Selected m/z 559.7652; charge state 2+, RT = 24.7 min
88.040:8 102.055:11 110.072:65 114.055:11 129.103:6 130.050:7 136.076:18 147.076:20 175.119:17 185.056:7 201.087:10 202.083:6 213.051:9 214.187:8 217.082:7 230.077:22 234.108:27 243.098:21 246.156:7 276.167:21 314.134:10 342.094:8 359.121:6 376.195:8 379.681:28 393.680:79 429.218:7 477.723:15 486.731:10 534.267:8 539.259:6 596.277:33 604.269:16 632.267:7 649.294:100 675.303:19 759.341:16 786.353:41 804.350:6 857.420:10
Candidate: RDYVDHVSQ - confident, 99%
Modified residues: none; Formula: C47H71N15O17; Explained intensity: 56%; Bonds covered: 5 of 8; From protein: S-arrestin (Sag, P20443); Position in protein: 30-38; Taxon: Mus musculus; Observed mass: 1117.516 Da; Order taken from the database: R1-V4
Fragment assignments:
147.076,y1 +Q
234.108,y2 +S
534.267,b4
649.294,b5 +D
786.353,b6 +H
393.680,b6++
486.731,b8++ +VS
130.050,y1-NH3
217.082,y2-NH3
632.267,b5-NH3
477.723,b8-H2O++
88.040,imm D
110.072,imm H
136.076,imm Y

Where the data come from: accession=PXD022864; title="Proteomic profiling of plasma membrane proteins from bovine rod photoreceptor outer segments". Organisms in this study: Bos taurus and Mus musculus. Conditions of this sample: material: retina serial section; section number: 2. Proteolysis: trypsin. Instrument: Q Exactive HF (fragmentation by HCD).